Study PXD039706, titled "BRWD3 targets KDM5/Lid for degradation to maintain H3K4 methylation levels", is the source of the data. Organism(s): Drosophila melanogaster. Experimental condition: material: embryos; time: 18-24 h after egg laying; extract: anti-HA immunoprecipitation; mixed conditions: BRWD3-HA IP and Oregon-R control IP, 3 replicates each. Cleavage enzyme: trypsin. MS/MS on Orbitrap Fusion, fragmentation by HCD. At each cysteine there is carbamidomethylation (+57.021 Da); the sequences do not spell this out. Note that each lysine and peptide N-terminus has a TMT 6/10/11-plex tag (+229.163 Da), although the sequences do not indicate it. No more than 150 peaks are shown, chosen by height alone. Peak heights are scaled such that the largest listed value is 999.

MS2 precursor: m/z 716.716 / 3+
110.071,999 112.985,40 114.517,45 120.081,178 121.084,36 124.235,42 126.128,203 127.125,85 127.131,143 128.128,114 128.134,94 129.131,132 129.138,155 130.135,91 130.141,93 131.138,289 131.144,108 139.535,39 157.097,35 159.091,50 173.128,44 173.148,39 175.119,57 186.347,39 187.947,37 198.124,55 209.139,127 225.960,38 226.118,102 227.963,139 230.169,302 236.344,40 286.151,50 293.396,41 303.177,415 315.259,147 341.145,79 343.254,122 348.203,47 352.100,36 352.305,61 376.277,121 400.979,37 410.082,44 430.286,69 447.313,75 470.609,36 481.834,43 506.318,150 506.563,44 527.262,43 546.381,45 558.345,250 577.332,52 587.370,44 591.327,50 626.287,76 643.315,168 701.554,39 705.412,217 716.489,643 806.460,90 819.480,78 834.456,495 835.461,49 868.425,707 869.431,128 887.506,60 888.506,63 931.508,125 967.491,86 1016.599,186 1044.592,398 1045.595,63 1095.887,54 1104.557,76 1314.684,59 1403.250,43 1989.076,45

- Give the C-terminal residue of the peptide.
  Arginine (R).

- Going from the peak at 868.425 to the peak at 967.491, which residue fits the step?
  Between the peaks lies a gap of 99.066, matching valine (V), for which the residue mass is 99.068.

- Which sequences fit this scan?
  LSQFEPLHVPQPQDQR
Probability: 99%

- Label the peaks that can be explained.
  immonium H = 110.071, y7 = 868.425, b5 = 834.456, y2 = 303.177, b7 = 1044.592, whole tag = 230.169, reporter ion = 131.138, b3 = 558.345, b4 = 705.412, reporter ion = 126.128, a7 = 1016.599, immonium F = 120.081, y5 = 643.315, reporter ion = 129.138, a1 = 315.259, reporter ion = 127.131, reporter ion = 129.131, y7 iso1 = 869.431, b6 = 931.508, b1 = 343.254, reporter ion = 128.128, reporter ion = 131.144, internal PQ = 226.118, reporter ion = 128.134, reporter ion = 130.141, reporter ion = 130.135, a5 = 806.460, y8 = 967.491, reporter ion = 127.125, internal PQD = 341.145, y9 = 1104.557, y5-17 = 626.287, b2 = 430.286, b7 iso1 = 1045.595, y11 = 1314.684, y1 = 175.119, internal PQ-28 = 198.124, y2-17 = 286.151, b8(2+) = 591.327, b5 iso1 = 835.461, internal PLH = 348.203, immonium F iso1 = 121.084

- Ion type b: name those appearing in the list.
  b1, b2, b3, b4, b5, b6, b7 and b8.

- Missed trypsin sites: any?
  No missed cleavages.

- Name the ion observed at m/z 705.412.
  Identity of m/z 705.412: b4 - the first 4 residues (LSQF), charge 1+.